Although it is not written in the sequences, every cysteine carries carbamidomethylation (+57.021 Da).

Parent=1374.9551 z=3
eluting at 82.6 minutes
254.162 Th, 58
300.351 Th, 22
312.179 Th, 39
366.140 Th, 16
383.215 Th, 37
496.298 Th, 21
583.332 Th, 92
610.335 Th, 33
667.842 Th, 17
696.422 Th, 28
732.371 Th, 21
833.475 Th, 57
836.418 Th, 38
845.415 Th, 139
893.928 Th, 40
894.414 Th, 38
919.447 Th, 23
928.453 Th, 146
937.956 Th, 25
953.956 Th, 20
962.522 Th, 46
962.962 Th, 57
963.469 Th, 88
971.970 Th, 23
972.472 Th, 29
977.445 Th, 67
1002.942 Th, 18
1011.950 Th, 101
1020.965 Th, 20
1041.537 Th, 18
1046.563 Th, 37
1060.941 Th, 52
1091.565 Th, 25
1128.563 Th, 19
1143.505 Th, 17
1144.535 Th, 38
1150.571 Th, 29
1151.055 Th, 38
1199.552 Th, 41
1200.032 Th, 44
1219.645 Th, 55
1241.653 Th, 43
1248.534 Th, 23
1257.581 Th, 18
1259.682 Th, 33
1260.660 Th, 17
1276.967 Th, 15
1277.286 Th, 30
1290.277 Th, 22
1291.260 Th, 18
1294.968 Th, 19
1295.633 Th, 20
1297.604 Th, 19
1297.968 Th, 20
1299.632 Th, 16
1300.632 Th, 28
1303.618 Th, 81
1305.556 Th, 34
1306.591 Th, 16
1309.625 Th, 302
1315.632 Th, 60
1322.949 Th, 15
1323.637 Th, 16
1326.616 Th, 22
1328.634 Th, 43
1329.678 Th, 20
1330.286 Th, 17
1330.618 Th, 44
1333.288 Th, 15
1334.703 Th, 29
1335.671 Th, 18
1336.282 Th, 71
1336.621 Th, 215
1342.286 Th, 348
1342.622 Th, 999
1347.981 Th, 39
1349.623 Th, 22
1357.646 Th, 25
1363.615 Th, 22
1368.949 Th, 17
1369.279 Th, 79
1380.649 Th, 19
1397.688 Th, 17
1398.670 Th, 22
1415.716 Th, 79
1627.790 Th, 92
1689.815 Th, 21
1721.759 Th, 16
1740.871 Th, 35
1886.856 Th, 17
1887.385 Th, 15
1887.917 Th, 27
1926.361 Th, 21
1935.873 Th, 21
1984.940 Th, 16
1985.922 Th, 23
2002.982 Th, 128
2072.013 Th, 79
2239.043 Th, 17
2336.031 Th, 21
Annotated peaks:
mz,ion
312.179,y2 +HR
383.215,y3 +A
496.298,y4 +L
583.332,y5 +S
696.422,y6 +I
833.475,y7 +H
962.522,y8 +E
1091.565,y9 +E
1219.645,y10 +K
610.335,y10^2
1334.703,y11 +D
667.842,y11^2
732.371,y12^2 +E
1689.815,y14 +PE
845.415,y14^2
977.445,y16^2 +PS[+79.9663]
1060.941,y17^2 +S[+79.9663]
1248.534,y20^2 +IFD
254.162,b2 +RP
1041.537,b10
1128.563,b11 +S
1241.653,b12 +L
1415.716,b14 +SS
1627.790,b16 +PD
1740.871,b17 +I
1887.917,b18 +F
2002.982,b19 +D
836.418,y14-H2O^2
1935.873,y16-H2O
928.453,y16-H3PO4^2
1011.950,y17-H3PO4^2
1199.552,y20-H3PO4^2
1926.361,y34-H2O^2
1397.688,b14-H2O
1398.670,b14-NH3
1984.940,b19-H2O
1985.922,b19-NH3
2072.013,b20-H3PO4
2336.031,b22-H3PO4
1721.759,b31-H3PO4^2
1342.286,precursor-H3PO4^3
1368.949,precursor-H2O^3
1369.279,precursor-NH3^3
1342.622,precursor-H3PO4^3 isotope
Rank 1: RPPSQSLTSSSLSSPDIFDS[+79.9663]PS[+79.9663]PEEDKEEHISLAHR
How sure: confident, 99%
Calculated monoisotopic mass: 4121.8256 Da; Error: +4.3 ppm; Share of listed intensity explained: 62%; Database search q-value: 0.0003; Protein match: SH3 domain-containing kinase-binding protein 1 (SH3KBP1, Q96B97); Position in protein: 490-525; Organism: Homo sapiens

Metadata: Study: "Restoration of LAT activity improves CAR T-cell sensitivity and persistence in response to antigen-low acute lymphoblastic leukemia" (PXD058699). Species: Homo sapiens. Sample conditions: strain: Jurkat (CD22BBz CAR clone) co-incubated with NALM6; material: cells; time: 15 min co-incubation; extract: phosphopeptides (TiO2 and Fe-NTA enrichment); fraction: high pH fraction 11. Protein cleavage by trypsin. These are HCD spectra acquired on Q Exactive HF-X.